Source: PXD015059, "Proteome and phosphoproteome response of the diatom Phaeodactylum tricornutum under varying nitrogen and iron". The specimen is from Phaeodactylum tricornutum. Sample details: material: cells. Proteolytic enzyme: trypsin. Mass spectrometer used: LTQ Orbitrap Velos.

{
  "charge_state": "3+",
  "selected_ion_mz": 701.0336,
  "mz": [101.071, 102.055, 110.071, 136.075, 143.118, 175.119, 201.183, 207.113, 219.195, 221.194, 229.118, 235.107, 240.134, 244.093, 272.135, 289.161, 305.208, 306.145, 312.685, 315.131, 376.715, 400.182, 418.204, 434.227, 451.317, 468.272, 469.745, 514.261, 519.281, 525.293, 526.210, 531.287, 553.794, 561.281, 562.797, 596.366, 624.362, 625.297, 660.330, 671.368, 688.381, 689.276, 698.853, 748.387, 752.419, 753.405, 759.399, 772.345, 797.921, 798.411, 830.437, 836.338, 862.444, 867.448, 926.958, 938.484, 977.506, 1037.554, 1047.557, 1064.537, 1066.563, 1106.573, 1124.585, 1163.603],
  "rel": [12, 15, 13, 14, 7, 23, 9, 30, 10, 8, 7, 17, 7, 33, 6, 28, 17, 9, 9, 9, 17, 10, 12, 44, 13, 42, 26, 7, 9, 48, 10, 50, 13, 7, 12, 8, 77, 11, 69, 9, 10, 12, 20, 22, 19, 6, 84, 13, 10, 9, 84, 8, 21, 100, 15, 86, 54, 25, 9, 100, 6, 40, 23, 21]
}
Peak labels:
m/z 175.119: y1 +R
m/z 289.161: y2 +N
m/z 418.204: y3 +E
m/z 531.287: y4 +I
m/z 660.330: y5 +E
m/z 759.399: y6 +V
m/z 830.437: y7 +A
m/z 977.506: y8 +F
m/z 1064.537: y9 +S
m/z 1163.603: y10 +V
m/z 468.272: b1 +[iTRAQ8plex]-Y
m/z 525.293: b2 +G
m/z 624.362: b3 +V
m/z 752.419: b4 +Q
m/z 867.448: b5 +D
m/z 938.484: b6 +A
m/z 1037.554: b7 +V
m/z 1124.585: b8 +S
m/z 272.135: y2-NH3
m/z 514.261: y4-NH3
m/z 1106.573: b8-H2O
m/z 596.366: a3
m/z 207.113: SF-CO internal
m/z 229.118: VE internal
m/z 235.107: SF internal
m/z 244.093: QD internal
m/z 306.145: SFA internal
m/z 315.131: QDA internal
m/z 400.182: GVQD internal
m/z 101.071: immonium Q
m/z 102.055: immonium E
m/z 136.075: immonium Y
Match: [iTRAQ8plex]-YGVQDAVSFAVEIENR (near certain, 99%)
Molecular formula: C86[13C]7H145N24[15N]O30
Calculated mass: 2100.0794 Da
Mass error: -0.2 ppm
Matched intensity: 74%
Cleavages seen: 15 of 15
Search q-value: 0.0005
Residues the ladder does not order: none